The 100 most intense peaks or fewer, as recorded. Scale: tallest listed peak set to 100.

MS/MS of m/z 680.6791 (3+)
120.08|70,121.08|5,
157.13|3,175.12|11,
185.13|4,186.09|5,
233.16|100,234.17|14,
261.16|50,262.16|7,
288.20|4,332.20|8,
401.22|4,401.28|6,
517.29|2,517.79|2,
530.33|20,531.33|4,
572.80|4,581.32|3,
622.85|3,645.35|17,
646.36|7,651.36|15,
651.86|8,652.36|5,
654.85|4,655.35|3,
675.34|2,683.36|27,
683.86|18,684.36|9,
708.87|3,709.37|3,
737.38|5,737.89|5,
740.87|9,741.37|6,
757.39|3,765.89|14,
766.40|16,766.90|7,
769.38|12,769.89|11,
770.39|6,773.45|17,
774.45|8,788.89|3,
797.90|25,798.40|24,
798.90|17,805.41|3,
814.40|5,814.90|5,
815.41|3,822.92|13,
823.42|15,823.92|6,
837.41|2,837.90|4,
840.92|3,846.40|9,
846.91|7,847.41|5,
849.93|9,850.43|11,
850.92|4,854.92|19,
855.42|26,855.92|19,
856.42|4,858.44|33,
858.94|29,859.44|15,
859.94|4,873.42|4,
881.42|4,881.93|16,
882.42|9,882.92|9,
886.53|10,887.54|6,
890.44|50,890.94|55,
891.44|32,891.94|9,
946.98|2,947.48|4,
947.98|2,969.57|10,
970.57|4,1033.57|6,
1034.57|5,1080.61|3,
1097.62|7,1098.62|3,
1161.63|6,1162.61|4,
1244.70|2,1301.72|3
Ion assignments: 175.12 = y1 +R; 288.20 = y2 +L; 401.28 = y3 +L; 530.33 = y4 +E; 645.35 = y5 +D; 773.45 = y6 +K; 886.53 = y7 +I; 1033.57 = y8 +M[+15.9949]; 517.29 = y8^2; 1161.63 = y9 +Q; 581.32 = y9^2; 654.85 = y10^2 +F; 683.36 = y11^2 +G; 740.87 = y12^2 +D; 769.38 = y13^2 +G; 797.90 = y14^2 +G; 854.92 = y15^2 +N; 890.44 = y16^2 +A; 946.98 = y17^2 +L; 261.16 = b2 +FL; 332.20 = b3 +A; 969.57 = y8-64; 1097.62 = y9-64; 572.80 = y9-17^2; 1244.70 = y10-64; 622.85 = y10-64^2; 1301.72 = y11-64; 651.36 = y11-64^2; 708.87 = y12-64^2; 737.38 = y13-64^2; 765.89 = y14-64^2; 788.89 = y14-18^2; 822.92 = y15-64^2; 846.40 = y15-17^2; 858.44 = y16-64^2; 881.42 = y16-18^2; 881.93 = y16-17^2; 233.16 = a2; 157.13 = internal LA-28; 185.13 = internal LA; 186.09 = internal AN; 120.08 = imm F; 121.08 = imm F M+1; 234.17 = a2 M+1; 262.16 = b2 M+1; 517.79 = y8^2 M+1; 531.33 = y4 M+1; 646.36 = y5 M+1; 651.86 = y11-64^2 M+1; 652.36 = y11-64^2 M+2; 655.35 = y10^2 M+1; 683.86 = y11^2 M+1; 684.36 = y11^2 M+2; 709.37 = y12-64^2 M+1; 737.89 = y13-64^2 M+1; 741.37 = y12^2 M+1; 766.40 = y14-64^2 M+1; 766.90 = y14-64^2 M+2; 769.89 = y13^2 M+1; 770.39 = y13^2 M+2; 774.45 = y6 M+1; 798.40 = y14^2 M+1; 798.90 = y14^2 M+2; 823.42 = y15-64^2 M+1; 823.92 = y15-64^2 M+2; 855.42 = y15^2 M+1; 855.92 = y15^2 M+2; 856.42 = y15^2 M+3; 858.94 = y16-64^2 M+1; 859.44 = y16-64^2 M+2; 859.94 = y16-64^2 M+3; 882.42 = y16-17^2 M+1; 882.92 = y16-17^2 M+2; 890.94 = y16^2 M+1; 891.44 = y16^2 M+2; 891.94 = y16^2 M+3; 947.48 = y17^2 M+1; 947.98 = y17^2 M+2; 970.57 = y8-64 M+1; 1034.57 = y8 M+1; 1098.62 = y9-64 M+1
Best candidate: FLANGGDGFQM[+15.9949]IKDELLR
Estimated probability: 99%
Elemental formula: C90H142N24O28S | Mass error: +0.4 ppm | Intensity explained: 93% | Cleavages seen: 17 of 17 | Source protein: 5'-nucleotidase (NT5E, P21589) | Protein positions: 500-517 | Species: Homo sapiens

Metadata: Species of origin: Homo sapiens. Fragmented using HCD.